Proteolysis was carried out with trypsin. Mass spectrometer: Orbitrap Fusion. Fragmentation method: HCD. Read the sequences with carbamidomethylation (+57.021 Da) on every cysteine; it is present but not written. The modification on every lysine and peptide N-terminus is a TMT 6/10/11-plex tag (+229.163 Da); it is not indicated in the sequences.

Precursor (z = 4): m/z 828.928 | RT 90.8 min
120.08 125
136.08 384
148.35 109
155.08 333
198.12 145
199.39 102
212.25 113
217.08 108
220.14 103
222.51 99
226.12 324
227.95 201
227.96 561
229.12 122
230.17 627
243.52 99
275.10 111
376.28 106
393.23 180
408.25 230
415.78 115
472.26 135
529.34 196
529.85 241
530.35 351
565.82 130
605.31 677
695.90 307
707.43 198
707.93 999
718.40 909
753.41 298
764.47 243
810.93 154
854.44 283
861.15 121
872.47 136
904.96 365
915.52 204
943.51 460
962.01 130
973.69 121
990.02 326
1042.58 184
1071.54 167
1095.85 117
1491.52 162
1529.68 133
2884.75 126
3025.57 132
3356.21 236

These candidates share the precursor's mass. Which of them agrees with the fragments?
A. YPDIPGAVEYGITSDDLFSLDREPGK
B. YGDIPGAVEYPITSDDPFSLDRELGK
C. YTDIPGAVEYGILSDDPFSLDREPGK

The answer is YPDIPGAVEYGITSDDLFSLDREPGK, option A.

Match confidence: near certain
Matched peaks:
b4 718.40
b3 605.31
tag ion 230.17
b7 943.51
imm Y 136.08
y14^2+ 904.96
y3 530.35
internal PG 155.08
y16^2+ 990.02
internal PGA 226.12
y10^2+ 695.90
y11^2+ 753.41
y13^2+ 854.44
y5^2+ 408.25
a7 915.52
b8 1042.58
b1 393.23
y17^2+ 1071.54
y12^2+ 810.93
b6 872.47
y8^2+ 565.82
imm F 120.08
internal DI 229.12
y1 376.28